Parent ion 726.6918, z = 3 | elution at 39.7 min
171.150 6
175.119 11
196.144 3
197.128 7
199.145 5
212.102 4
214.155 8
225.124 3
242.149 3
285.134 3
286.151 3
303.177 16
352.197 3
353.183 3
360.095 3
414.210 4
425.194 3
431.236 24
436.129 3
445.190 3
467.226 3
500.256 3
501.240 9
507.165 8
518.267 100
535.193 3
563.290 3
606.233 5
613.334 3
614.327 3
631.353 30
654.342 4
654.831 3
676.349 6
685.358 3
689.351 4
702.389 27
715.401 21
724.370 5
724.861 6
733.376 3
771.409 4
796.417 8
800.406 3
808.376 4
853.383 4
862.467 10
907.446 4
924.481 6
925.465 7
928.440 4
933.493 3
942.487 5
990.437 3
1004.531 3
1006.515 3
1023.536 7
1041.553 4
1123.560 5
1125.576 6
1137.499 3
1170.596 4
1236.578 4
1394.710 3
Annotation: 175.119: y1 | 303.177: y2 | 431.236: y3 | 518.267: y4 | 631.353: y5 | 702.389: y6 | 853.383: y7 | 990.437: y8 | 1137.499: y9 | 1236.578: y10 | 242.149: b2 | 613.334: b5 | 942.487: b8 | 1041.553: b9 | 286.151: y2-NH3 | 414.210: y3-NH3 | 500.256: y4-H2O | 501.240: y4-NH3 | 614.327: y5-NH3 | 685.358: y6-NH3 | 225.124: b2-NH3 | 352.197: b3-H2O | 353.183: b3-NH3 | 467.226: b4-H2O | 924.481: b8-H2O | 925.465: b8-NH3 | 1023.536: b9-H2O | 654.342: b11-H2O^2 | 654.831: b11-NH3^2 | 214.155: a2 | 171.150: VV-CO internal | 199.145: VV internal | 285.134: FH internal | 360.095: HC(triox)A internal | 436.129: FHC(triox) internal | 507.165: FHC(triox)A internal | 535.193: VFHC(triox) internal
Rank 1: QLQDKETVVFHC(triox)ALSQQR (probable, 90%)
Modified residues: trioxidation on C12
Elemental formula: C91H148N28O32S
Calculated mass: 2177.0535 Da
Precursor mass error: +0.0 ppm
Share of listed intensity explained: 71%
Bonds covered: 12 of 17
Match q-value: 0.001
Protein: Rhodanese domain-containing protein (SMACR_00776, A0A8S9A3G7)
Protein positions: 82-99
Order not fixed by the main ion series: Q1-L2, Q3-K5, E6-V8

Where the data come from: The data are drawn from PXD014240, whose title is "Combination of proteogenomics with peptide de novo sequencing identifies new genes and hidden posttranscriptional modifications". Sample origin: Sordaria macrospora. The digestion used trypsin.